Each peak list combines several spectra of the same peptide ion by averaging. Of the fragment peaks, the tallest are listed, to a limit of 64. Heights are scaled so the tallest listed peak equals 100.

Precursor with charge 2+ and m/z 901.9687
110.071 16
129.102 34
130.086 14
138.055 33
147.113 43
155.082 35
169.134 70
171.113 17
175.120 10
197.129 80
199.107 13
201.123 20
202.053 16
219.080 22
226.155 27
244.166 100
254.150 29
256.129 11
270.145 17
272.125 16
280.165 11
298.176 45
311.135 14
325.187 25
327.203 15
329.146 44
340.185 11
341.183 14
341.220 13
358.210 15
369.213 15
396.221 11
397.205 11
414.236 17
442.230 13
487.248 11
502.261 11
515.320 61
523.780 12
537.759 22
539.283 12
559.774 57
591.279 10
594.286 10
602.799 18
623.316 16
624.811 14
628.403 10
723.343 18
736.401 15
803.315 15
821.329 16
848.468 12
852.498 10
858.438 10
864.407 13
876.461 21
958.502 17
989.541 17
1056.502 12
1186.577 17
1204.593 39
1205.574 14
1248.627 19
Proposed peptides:
#1 DGVGLLPTVLDVVENPK with a potassium ion in place of a proton (+37.956 Da) (unlocalised) (0.99)
Assigned peaks: y1+ 147.11, y2+ 244.17, y3+ 358.21, y6+ 723.34, y11+ 1248.63, y11++ 624.81, b3+ 272.13, b4+ 329.15, b5+ 442.23, y1-H2O+ 129.10, y1-NH3+ 130.09, y2-H2O+ 226.16, y3-NH3+ 341.18, b4-H2O+ 311.14, a5+ 414.24, int PTV-H2O 280.17, int PTV 298.18, int GVGL 327.20

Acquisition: Sample species: Escherichia coli. Ion dissociation was performed by HCD.